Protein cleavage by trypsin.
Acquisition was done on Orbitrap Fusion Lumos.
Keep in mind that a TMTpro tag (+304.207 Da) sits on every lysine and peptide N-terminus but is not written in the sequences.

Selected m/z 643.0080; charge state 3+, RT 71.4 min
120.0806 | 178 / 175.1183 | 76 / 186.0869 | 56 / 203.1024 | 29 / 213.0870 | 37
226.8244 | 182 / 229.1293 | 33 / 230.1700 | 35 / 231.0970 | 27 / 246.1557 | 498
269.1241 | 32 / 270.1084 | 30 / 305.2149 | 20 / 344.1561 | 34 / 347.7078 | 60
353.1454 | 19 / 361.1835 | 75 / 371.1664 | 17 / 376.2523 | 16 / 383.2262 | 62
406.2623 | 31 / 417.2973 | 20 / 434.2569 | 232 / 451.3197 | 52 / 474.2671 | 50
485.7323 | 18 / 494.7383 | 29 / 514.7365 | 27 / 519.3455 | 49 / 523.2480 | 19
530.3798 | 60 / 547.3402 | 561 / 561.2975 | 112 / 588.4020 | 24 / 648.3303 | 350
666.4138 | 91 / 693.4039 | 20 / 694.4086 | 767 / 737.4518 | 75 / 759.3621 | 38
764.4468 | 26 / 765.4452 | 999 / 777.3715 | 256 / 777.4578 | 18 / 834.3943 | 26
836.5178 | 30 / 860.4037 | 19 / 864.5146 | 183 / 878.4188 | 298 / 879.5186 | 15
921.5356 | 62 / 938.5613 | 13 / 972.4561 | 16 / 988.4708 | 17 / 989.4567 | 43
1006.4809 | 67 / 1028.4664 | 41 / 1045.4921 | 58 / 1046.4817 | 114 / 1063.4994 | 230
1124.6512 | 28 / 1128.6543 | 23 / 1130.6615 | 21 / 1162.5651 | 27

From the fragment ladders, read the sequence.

Taking the precursor at m/z 643.0080 with its charge of 3+, we get a neutral mass of 1926.002 Da.

Start at 19.018 (water plus a proton) and follow the y series from the C-terminus:
y1 175.1183: +156.1005 = R
y2 246.1557: +71.0374 = A
y3 361.1835: +115.0278 = D
y4 474.2671: +113.0836 = L/I
y5 561.2975: +87.0304 = S
y6 648.3303: +87.0328 = S
y7 777.3715: +129.0412 = E
y8 878.4188: +101.0473 = T
y9 1006.4809: +128.0621 = Q
y10 1063.4994: +57.0185 = G
y11 1162.5651: +99.0657 = V
From the last y ion up to MH+: 764.44 = a gap (residues unknown)

b ions in order from the N-terminus, measured from a proton (1.007):
b1 434.2569: +433.2496 = E with the terminal +304.21
b2 547.3402: +113.0833 = L/I
b3 694.4086: +147.0684 = F
b4 765.4452: +71.0366 = A
b5 864.5146: +99.0694 = V
b6 921.5356: +57.0210 = G

Peptide match ELFAVGQTESSLDAR; calc. mass 1926.002 Da. The masses do not tell L from I, so that choice is not read from the ladders.

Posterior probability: 0.99
Fragment ions: 120.0806 is Imm-F | 175.1183 is y1 | 186.0869 is int. GQ | 203.1024 is int. TE-CO | 213.0870 is int. TE-H2O | 229.1293 is y2-NH3 | 231.0970 is int. TE | 246.1557 is y2 | 305.2149 is tag ion | 344.1561 is y3-NH3 | 361.1835 is y3 | 406.2623 is a1 | 434.2569 is b1 | 474.2671 is y4 | 494.7383 is y9-H2O^2+ | 519.3455 is a2 | 523.2480 is y10-H2O^2+ | 547.3402 is b2 | 561.2975 is y5 | 648.3303 is y6 | 666.4138 is a3 | 694.4086 is b3 | 737.4518 is a4 | 759.3621 is y7-H2O | 765.4452 is b4 | 777.3715 is y7 | 836.5178 is a5 | 860.4037 is y8-H2O | 864.5146 is b5 | 878.4188 is y8 | 921.5356 is b6 | 988.4708 is y9-H2O | 989.4567 is y9-NH3 | 1006.4809 is y9 | 1045.4921 is y10-H2O | 1046.4817 is y10-NH3 | 1063.4994 is y10 | 1162.5651 is y11